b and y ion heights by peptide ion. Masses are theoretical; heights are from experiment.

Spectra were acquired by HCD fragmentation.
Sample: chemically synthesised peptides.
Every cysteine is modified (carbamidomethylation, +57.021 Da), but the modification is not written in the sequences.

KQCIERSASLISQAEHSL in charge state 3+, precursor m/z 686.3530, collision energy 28
* 110.071,100 <imm(H)>
* 132.102,14 <y1>
* 219.134,29 <y2>
* 257.161,14 <b2>
* 356.193,71 <y3>
* 487.248,14 <b8^2>
* 530.764,29 <b9^2>
* 556.273,29 <y5>
* 587.306,86 <b10^2>
* 643.848,57 <b11^2>
* 687.364,29 <b12^2>
* 751.393,29 <b13^2>
* 771.363,71 <y7>
* 786.912,43 <b14^2>
* 851.433,86 <b15^2>
* 884.447,29 <y8>
* 900.949,86 <y16^2>
* 919.963,14 <b16^2>
* 964.978,71 <y17^2>

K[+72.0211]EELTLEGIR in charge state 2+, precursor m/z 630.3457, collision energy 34
* 175.119,12 <y1>
* 288.203,1 <y2>
* 330.166,33 <b2>
* 345.224,22 <y3>
* 458.237,1 <b7^2>
* 459.209,34 <b3>
* 474.267,13 <y4>
* 572.293,2 <b4>
* 587.351,18 <y5>
* 673.340,1 <b5>
* 688.399,50 <y6>
* 786.424,1 <b6>
* 801.483,43 <y7>
* 915.467,1 <b7>
* 930.525,100 <y8>
* 972.488,1 <b8>
* 1059.568,46 <y9>

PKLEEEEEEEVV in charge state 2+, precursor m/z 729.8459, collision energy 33
* 118.086,20 <y1>
* 217.155,43 <y2>
* 226.155,20 <b2>
* 339.239,8 <b3>
* 346.197,2 <y3>
* 428.208,5 <b7^2>
* 468.282,16 <b4>
* 492.730,20 <b8^2>
* 557.251,42 <b9^2>
* 597.324,19 <b5>
* 621.772,54 <b10^2>
* 671.306,4 <b11^2>
* 726.367,24 <b6>
* 855.409,30 <b7>
* 984.452,38 <b8>
* 1113.495,51 <b9>
* 1242.537,100 <b10>
* 1341.606,9 <b11>

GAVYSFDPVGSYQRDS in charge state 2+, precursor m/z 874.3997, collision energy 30
* 129.066,2 <b2>
* 228.134,44 <b3>
* 377.178,7 <y3>
* 391.198,5 <b4>
* 478.230,5 <b5>
* 504.741,10 <y9^2>
* 505.237,8 <y4>
* 562.254,2 <y10^2>
* 625.298,1 <b6>
* 668.300,7 <y5>
* 740.325,2 <b7>
* 755.332,7 <y6>
* 760.836,2 <y13^2>
* 812.353,26 <y7>
* 911.422,4 <y8>
* 936.446,1 <b9>
* 1008.474,100 <y9>
* 1123.501,23 <y10>
* 1270.570,15 <y11>
* 1357.602,22 <y12>
* 1520.665,7 <y13>

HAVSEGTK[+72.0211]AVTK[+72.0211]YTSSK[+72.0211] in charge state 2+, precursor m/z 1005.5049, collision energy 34
* 110.071,20 <imm(H)>
* 209.103,26 <b2>
* 219.134,100 <y1>
* 306.166,93 <y2>
* 308.172,26 <b3>
* 393.198,38 <y3>
* 395.204,12 <b4>
* 494.246,12 <y4>
* 657.309,16 <y5>
* 882.432,26 <b8>
* 953.469,57 <b9>
* 958.473,14 <y7>
* 1052.537,55 <b10>
* 1153.585,15 <b11>
* 1353.701,15 <b12>
* 1516.764,13 <b13>

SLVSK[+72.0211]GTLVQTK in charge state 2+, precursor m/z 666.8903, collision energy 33
* 147.113,9 <y1>
* 201.123,100 <b2>
* 248.160,19 <y2>
* 300.192,18 <b3>
* 376.219,25 <y3>
* 387.224,7 <b4>
* 473.782,9 <y8^2>
* 475.287,27 <y4>
* 517.298,10 <y9^2>
* 566.832,3 <y10^2>
* 587.340,1 <b5>
* 588.372,14 <y5>
* 689.419,15 <y6>
* 746.441,100 <y7>
* 946.557,32 <y8>
* 1033.589,92 <y9>
* 1132.657,30 <y10>

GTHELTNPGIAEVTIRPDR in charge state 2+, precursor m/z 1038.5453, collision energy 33
* 175.119,100 <y1>
* 296.135,33 <b3>
* 387.199,30 <y3>
* 425.178,81 <b4>
* 538.262,36 <b5>
* 639.310,32 <b6>
* 662.373,14 <y12^2>
* 753.353,41 <b7>
* 769.918,10 <y14^2>
* 826.460,47 <y15^2>
* 856.500,10 <y7>
* 890.981,12 <y16^2>
* 959.511,23 <y17^2>
* 1319.659,9 <b13>
* 1323.738,26 <y12>
* 1538.828,12 <y14>
* 1901.972,59 <b18>

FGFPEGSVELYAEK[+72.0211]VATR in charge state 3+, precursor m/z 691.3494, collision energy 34
* 175.119,31 <y1>
* 205.097,10 <b2>
* 276.167,35 <y2>
* 323.698,7 <y5^2>
* 347.204,45 <y3>
* 352.166,4 <b3>
* 388.219,2 <y6^2>
* 423.738,2 <y7^2>
* 446.272,55 <y4>
* 505.269,2 <y8^2>
* 578.261,3 <b5>
* 635.282,3 <b6>
* 646.388,50 <y5>
* 722.314,6 <b7>
* 775.431,76 <y6>
* 821.383,7 <b8>
* 846.468,100 <y7>
* 860.941,2 <y15^2>
* 950.425,23 <b9>
* 1009.531,62 <y8>
* 1063.510,16 <b10>
* 1122.615,16 <y9>
* 1226.573,2 <b11>
* 1251.658,11 <y10>
* 1426.652,2 <b13>
* 1494.780,4 <y13>

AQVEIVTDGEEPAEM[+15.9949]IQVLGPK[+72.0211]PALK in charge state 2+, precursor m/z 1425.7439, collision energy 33
* 200.103,61 <b2>
* 260.197,7 <y2>
* 299.171,39 <b3>
* 331.234,5 <y3>
* 428.214,58 <b4>
* 428.287,100 <y4>
* 541.298,40 <b5>
* 640.366,13 <b6>
* 725.456,26 <y6>
* 741.414,5 <b7>
* 782.477,65 <y7>
* 895.561,28 <y8>
* 994.630,12 <y9>
* 1122.688,11 <y10>
* 1679.940,13 <y15>